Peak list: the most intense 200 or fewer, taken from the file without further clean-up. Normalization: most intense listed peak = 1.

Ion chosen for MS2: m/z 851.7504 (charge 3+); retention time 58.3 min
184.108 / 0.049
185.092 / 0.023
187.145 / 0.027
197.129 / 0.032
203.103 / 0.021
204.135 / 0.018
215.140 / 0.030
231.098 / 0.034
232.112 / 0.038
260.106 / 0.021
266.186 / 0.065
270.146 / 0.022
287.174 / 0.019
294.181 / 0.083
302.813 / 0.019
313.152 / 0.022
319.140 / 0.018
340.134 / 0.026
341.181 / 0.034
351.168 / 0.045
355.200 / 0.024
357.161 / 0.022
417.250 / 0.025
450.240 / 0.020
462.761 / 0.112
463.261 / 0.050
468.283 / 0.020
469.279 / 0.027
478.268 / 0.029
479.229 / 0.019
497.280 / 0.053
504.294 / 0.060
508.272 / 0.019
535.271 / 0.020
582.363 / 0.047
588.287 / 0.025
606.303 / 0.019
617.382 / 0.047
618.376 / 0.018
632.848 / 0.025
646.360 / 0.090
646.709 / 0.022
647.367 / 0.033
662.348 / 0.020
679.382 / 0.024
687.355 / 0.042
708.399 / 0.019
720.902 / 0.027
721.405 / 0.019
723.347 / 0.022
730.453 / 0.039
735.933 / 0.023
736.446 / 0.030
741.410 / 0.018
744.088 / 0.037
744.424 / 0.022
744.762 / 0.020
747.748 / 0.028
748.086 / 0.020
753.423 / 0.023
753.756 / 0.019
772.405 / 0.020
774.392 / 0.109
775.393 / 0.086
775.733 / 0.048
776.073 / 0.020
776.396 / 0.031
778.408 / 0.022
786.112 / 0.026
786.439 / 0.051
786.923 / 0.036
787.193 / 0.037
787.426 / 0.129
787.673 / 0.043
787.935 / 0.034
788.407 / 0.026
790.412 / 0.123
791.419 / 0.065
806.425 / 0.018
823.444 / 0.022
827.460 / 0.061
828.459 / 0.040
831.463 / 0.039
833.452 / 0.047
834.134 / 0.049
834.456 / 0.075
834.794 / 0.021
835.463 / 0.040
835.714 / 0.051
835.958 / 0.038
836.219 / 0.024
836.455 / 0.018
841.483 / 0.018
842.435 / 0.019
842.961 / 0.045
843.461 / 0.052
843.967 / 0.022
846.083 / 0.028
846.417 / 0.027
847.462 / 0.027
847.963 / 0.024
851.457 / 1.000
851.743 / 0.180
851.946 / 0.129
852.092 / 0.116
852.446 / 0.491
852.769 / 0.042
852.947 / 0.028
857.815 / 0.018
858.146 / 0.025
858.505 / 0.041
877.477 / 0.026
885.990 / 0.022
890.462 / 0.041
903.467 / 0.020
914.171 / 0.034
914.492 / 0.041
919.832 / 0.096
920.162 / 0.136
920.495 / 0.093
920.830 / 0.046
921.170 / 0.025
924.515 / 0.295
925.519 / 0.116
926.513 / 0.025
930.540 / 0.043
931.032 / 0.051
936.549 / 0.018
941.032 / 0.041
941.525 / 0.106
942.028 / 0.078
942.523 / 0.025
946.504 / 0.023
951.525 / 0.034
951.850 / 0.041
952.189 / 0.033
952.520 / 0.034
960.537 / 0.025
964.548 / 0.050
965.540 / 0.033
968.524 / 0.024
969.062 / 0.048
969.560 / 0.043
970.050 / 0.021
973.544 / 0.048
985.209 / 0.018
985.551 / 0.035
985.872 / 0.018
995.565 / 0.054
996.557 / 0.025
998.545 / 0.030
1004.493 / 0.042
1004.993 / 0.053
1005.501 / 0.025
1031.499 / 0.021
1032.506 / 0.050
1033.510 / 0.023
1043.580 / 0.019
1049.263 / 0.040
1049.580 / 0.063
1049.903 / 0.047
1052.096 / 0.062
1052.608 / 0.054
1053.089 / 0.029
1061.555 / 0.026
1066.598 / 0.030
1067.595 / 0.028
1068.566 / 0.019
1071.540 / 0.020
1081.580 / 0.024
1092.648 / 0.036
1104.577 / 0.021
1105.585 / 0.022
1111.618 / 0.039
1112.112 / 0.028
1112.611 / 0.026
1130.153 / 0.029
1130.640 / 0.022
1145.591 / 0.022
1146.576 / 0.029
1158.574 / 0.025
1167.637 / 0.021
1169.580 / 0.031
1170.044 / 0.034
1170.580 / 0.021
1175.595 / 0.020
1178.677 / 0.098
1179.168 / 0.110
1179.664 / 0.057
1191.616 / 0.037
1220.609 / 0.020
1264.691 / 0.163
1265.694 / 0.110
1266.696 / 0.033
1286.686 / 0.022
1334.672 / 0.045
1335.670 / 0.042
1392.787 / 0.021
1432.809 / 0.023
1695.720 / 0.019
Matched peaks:
mz,ion
417.250,y3
478.268,y8-H2O++
504.294,y4
617.382,y5
730.453,y6
774.392,b6
775.393,y20+++
775.733,y20+++ isotope
776.073,y20+++ 2nd isotope
841.483,y7-NH3
846.083,parent-NH3+++
846.417,parent-NH3+++ isotope
858.505,y7
973.544,y8
1104.577,y9
1105.585,y9 isotope
1146.576,b10
1191.616,y10
1695.720,b15
Best match: NDFRLQPSSTSESMDQLLSKNR
Probability correct: 0.90
Modifications: none | Molecular formula: C105H173N33O39S | Theoretical neutral mass: 2552.2289 Da | Precursor error: +0.2 ppm | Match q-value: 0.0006 | From protein: Ataxin-2 (Atxn2, O70305) | Location: 771-792 | Observed mass: 2552.229 Da

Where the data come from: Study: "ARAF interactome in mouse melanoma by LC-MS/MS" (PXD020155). The sample was sourced from Mus musculus. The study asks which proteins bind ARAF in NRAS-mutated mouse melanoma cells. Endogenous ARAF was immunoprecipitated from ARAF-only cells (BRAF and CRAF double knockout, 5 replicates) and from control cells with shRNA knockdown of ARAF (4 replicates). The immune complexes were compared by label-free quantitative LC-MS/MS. Experimental condition: strain: NRAS-mutated mouse melanoma cells; material: cultured melanoma cells; medium: HAM F-12 with 10% fetal bovine serum; extract: anti-ARAF immunoprecipitation, on-bead tryptic digest. The proteins underwent trypsin digestion. The spectra come from Q Exactive HF-X, and fragmentation was by HCD.